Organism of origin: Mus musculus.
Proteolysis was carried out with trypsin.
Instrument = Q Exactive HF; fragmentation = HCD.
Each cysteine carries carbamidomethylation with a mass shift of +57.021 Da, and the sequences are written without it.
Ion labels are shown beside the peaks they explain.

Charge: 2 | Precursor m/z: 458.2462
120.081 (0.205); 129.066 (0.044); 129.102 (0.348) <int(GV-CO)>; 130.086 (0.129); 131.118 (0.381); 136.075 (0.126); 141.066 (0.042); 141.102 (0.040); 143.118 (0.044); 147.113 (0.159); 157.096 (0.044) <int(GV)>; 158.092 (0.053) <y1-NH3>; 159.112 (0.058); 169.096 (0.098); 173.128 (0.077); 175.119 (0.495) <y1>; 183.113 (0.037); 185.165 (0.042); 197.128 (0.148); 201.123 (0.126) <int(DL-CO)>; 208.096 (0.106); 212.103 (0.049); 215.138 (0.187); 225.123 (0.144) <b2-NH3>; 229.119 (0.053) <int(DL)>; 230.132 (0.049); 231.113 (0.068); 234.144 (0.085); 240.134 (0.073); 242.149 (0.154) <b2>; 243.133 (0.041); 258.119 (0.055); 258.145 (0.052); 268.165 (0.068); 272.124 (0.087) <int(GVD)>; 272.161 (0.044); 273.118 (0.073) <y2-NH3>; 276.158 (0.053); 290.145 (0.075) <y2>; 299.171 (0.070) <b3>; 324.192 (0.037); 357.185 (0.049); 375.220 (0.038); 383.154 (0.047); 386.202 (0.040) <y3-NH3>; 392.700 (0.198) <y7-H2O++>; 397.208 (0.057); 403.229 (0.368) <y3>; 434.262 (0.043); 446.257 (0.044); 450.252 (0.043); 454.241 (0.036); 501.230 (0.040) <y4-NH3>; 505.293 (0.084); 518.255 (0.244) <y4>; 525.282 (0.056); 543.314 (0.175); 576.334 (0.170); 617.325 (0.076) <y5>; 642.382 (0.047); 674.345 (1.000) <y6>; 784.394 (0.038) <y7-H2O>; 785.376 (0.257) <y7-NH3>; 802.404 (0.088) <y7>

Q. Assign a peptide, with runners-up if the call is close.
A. LQGVDLDR (very strong)

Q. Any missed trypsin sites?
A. Zero missed sites.

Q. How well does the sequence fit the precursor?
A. The m/z calculates to 458.2483, so the error is -4.7 ppm.

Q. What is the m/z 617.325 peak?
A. At m/z 617.325 the ion is y5, which denotes the last 5 residues (VDLDR), charge 1+.